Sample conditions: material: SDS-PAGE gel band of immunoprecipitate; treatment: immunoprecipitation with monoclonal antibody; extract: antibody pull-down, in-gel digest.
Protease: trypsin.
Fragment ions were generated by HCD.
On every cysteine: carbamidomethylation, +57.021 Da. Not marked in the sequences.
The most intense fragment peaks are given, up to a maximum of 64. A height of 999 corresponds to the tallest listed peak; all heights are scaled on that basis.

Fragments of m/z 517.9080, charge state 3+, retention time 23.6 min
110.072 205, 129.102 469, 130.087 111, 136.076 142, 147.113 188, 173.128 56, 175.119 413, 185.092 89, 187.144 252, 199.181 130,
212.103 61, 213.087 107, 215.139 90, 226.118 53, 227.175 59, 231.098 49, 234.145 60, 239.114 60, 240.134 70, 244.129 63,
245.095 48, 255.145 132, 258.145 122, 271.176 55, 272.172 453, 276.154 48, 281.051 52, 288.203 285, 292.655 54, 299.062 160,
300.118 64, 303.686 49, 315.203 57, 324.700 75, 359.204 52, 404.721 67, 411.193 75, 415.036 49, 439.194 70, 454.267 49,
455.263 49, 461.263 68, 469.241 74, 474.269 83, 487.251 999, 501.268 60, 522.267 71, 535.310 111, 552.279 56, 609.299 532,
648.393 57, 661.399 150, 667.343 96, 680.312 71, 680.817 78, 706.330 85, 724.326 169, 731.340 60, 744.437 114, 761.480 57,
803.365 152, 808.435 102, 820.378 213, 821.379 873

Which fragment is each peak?
136.076: immonium Y
175.119: y1
185.092: internal SP
213.087: internal PD
226.118: b2-18
244.129: b2
245.095: internal PM(+15.99)
255.145: y2-17
272.172: y2
292.655: b6^2+
300.118: internal PDS
315.203: a3
359.204: y3
411.193: y7^2+
469.241: b5-18
487.251: b5
522.267: y4
609.299: y5
667.343: b7-64
724.326: y6
731.340: b7
803.365: y7-18
821.379: y7

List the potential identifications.
KDVSGPM(+15.99)PDSYSPR, 99%

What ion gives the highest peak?
The m/z 487.251 peak is b5, meaning the first 5 residues (KDVSG), charge 1+.